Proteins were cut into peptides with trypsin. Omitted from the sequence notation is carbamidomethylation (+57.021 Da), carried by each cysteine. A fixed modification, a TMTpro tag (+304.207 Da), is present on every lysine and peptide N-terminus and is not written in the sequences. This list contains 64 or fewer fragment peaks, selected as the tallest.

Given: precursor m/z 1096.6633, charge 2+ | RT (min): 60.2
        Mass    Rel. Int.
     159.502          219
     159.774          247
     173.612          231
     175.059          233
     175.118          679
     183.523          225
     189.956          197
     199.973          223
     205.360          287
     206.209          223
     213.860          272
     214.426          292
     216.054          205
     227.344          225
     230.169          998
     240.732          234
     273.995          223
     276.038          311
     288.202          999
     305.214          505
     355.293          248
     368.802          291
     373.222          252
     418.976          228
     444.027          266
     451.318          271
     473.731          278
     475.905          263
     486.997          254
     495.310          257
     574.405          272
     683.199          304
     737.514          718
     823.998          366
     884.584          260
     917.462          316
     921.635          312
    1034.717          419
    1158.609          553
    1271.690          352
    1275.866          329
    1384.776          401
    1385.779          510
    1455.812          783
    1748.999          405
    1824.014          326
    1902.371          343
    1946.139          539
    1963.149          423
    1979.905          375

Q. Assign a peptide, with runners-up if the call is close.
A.
1) KALLLQGSNEIEIR	99%

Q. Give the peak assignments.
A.
* 175.118 = y1
* 288.202 = y2
* 305.214 = cleaved tag
* 737.514 = b1
* 917.462 = y8
* 921.635 = b3
* 1034.717 = b4
* 1158.609 = y10
* 1271.690 = y11
* 1275.866 = b6
* 1384.776 = y12
* 1385.779 = y12 M+1
* 1455.812 = y13

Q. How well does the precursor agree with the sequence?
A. By calculation the m/z is 1096.6666, which means an error of -3.0 ppm.

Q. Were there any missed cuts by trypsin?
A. 1, after K1.

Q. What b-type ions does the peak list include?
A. b1, b3, b4 and b6.